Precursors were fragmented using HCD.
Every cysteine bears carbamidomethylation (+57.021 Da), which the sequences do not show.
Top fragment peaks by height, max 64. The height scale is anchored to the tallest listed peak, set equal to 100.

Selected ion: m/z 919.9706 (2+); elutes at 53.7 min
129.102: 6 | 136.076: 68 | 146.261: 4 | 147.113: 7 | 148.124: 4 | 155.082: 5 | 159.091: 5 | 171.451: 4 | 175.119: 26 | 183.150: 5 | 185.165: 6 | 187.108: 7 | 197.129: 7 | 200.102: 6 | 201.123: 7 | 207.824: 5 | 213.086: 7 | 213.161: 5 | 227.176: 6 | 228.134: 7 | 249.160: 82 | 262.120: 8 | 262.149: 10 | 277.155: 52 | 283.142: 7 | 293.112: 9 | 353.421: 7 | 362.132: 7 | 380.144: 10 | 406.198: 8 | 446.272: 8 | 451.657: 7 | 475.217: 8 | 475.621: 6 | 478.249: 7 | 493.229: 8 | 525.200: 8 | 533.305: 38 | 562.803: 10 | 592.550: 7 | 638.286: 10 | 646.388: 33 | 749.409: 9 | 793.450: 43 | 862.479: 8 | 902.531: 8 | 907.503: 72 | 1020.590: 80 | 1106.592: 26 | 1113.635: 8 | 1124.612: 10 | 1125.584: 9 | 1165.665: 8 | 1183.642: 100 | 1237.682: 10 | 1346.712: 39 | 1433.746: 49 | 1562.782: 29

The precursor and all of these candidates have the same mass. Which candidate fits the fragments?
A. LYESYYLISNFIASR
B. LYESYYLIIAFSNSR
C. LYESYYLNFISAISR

Candidate C.

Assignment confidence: confident, 99%
What each peak is: 136.076 [immonium Y], 175.119 [y1], 201.123 [int. IS], 228.134 [int. LN], 249.160 [a2], 262.120 [int. NF], 262.149 [y2], 277.155 [b2], 293.112 [int. YE], 362.132 [int. YES-H2O], 380.144 [int. YES], 406.198 [b3], 446.272 [y4], 475.217 [b4-H2O], 493.229 [b4], 533.305 [y5], 638.286 [b5-H2O], 646.388 [y6], 793.450 [y7], 907.503 [y8], 1020.590 [y9], 1183.642 [y10], 1346.712 [y11], 1433.746 [y12], 1562.782 [y13]